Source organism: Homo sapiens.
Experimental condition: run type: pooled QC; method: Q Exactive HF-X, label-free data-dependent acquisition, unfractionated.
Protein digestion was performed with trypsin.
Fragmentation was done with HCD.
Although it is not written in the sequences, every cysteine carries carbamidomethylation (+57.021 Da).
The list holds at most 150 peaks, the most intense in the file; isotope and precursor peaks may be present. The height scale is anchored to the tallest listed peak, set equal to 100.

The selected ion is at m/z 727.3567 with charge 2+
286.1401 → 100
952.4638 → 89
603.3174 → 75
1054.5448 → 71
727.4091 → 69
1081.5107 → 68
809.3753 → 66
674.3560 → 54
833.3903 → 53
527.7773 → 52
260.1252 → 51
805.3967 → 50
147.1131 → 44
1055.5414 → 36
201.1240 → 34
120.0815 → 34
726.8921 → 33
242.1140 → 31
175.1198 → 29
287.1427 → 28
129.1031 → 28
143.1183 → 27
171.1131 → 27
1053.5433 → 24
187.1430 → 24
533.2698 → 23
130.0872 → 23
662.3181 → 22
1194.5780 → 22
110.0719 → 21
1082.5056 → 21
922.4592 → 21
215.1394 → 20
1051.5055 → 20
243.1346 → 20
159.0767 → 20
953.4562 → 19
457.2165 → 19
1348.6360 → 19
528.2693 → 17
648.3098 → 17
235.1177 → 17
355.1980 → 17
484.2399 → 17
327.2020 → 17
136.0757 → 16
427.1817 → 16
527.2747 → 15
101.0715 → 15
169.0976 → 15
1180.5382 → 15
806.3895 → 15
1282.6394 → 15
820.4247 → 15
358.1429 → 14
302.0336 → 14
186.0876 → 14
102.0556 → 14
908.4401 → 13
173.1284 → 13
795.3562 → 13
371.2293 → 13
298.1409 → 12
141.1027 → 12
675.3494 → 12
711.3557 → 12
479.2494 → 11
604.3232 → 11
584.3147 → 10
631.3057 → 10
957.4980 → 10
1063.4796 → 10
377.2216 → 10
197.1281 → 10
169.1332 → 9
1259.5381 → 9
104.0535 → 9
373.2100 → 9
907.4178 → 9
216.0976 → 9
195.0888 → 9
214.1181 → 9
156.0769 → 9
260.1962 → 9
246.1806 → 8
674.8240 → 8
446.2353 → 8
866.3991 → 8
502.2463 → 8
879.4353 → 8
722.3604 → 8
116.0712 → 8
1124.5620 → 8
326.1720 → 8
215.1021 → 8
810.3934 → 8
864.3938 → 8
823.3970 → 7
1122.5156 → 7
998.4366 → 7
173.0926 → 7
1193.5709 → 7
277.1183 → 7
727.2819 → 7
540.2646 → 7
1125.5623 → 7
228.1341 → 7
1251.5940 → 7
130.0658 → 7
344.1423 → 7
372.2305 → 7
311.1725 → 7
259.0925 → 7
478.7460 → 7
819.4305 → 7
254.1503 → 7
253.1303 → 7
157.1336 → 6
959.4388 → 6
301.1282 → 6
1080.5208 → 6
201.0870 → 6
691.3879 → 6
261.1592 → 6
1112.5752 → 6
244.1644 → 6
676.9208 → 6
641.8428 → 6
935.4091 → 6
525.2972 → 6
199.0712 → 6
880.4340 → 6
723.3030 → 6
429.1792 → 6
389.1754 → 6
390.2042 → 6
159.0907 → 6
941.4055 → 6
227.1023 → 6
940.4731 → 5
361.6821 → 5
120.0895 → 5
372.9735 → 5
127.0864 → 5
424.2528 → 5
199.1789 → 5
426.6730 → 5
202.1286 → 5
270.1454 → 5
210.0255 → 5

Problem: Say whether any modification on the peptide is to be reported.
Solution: No, nothing to report.

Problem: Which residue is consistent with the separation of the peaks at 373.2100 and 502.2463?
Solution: Taking the difference yields 129.0363, in agreement with glutamate (E), residue mass 129.0426.

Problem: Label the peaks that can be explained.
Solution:
102.0556 imm E
104.0535 imm M
120.0815 imm F
129.1031 y1-H2O
130.0872 y1-NH3
147.1131 y1
159.0767 b2
242.1140 b3-H2O
246.1806 y2
260.1252 b3
298.1409 int(APE)
355.1980 b4-H2O
358.1429 int(PEM)
373.2100 b4
377.2216 y3
390.2042 int(LEF)
429.1792 int(MAPE)
484.2399 b5-H2O
502.2463 b5
603.3174 y5
604.3232 y5 isotope
631.3057 b6-H2O
674.3560 y6
805.3967 y7
833.3903 b8-H2O
952.4638 y8
1081.5107 y9
1082.5056 y9 isotope
1194.5780 y10

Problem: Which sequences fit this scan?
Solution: TGTLEFMAPEMVK
Confidence: 0.99
Looks chimeric with: GHPDLQGQPAEEIFESVGDR [z=3] - y1 175.1198, b2 195.0888, y4 446.2353, y5 533.2698, b6 648.3098, y7 809.3753, y8 922.4592, y9 1051.5055, y11 1251.5940, y12 1348.6360